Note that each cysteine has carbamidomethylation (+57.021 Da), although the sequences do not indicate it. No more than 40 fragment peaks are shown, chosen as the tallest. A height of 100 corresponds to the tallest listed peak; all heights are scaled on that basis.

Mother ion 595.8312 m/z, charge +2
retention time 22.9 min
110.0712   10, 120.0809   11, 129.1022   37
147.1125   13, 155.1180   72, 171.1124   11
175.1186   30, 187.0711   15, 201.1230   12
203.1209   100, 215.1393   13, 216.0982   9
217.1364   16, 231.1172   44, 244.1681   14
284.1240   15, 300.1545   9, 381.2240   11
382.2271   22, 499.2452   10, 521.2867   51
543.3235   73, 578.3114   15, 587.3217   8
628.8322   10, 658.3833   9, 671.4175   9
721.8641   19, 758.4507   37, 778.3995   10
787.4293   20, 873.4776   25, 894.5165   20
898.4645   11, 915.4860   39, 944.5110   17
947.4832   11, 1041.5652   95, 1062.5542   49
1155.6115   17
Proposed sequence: KFQEEQLLR
Estimated confidence: firm, 99%
Share of listed intensity explained: 17%
Backbone bonds with an ion: 5 of 8
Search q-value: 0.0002
Protein's organism: Bos taurus
Observed mass: 1189.648 Da
Fragment assignments:
mz,ion
175.1186,y1
658.3833,y5
787.4293,y6
915.4860,y7
1062.5542,y8
898.4645,y7-NH3
120.0809,F immonium
Looks chimeric with: VMLGETNPADSKPGTIR, 3+, precursor 595.98. Ions: b2 231.1172, y5 543.3235, y6 671.4175, y7 758.4507, y8 873.4776, y9 944.5110, y10 1041.5652, y11 1155.6115

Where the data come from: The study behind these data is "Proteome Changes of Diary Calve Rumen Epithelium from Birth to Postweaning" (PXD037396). Organism of origin: Bos taurus. Conditions of this sample: strain: Holstein; material: rumen epithelium. The digestion used trypsin. Which instrument and fragmentation? Q Exactive HF and HCD.